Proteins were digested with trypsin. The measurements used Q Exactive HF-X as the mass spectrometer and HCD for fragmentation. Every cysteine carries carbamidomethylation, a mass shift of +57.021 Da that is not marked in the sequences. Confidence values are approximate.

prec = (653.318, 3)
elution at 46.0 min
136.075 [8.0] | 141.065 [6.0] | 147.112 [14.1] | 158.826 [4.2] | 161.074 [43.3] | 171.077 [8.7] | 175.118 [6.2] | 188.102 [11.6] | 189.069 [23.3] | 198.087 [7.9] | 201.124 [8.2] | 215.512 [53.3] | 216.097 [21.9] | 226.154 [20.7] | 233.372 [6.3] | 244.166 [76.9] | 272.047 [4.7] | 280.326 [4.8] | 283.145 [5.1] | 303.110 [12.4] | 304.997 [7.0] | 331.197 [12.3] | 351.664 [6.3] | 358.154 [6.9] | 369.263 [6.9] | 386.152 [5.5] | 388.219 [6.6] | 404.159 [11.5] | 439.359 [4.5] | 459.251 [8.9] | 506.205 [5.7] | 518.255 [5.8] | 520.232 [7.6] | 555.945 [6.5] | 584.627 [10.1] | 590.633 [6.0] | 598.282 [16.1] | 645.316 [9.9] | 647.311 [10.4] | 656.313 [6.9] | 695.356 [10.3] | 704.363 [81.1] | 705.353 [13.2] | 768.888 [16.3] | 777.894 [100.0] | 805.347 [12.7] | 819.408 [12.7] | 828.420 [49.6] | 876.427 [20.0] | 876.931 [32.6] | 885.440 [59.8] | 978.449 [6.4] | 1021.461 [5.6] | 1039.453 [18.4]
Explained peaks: 147.112 = y1+ +K | 244.166 = y2+ +P | 331.197 = y3+ +S | 388.219 = y4+ +G | 459.251 = y5+ +A | 645.316 = y7+ +GE | 805.347 = y8+ +C | 1039.453 = y10+ +PH | 520.232 = y10++ | 598.282 = y11++ +R | 704.363 = y13++ +VL | 777.894 = y14++ +F | 828.420 = y15++ +T | 885.440 = y16++ +N | 189.069 = b2+ +GM | 303.110 = b3+ +N | 404.159 = b4+ +T | 226.154 = y2-H2O+ | 1021.461 = y10-H2O+ | 695.356 = y13-H2O++ | 768.888 = y14-H2O++ | 819.408 = y15-H2O++ | 876.427 = y16-H2O++ | 876.931 = y16-NH3++ | 386.152 = b4-H2O+ | 161.074 = a2+ | 647.311 = p-H2O+++ | 188.102 = internal NT-CO | 198.087 = internal NT-H2O | 216.097 = internal NT
Best match: GMNTFVLRPHCGEAGSPK [0.99]
Calculated monoisotopic mass: 1956.9298 Da
Intensity explained: 78%
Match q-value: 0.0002
Measured neutral mass: 1956.932 Da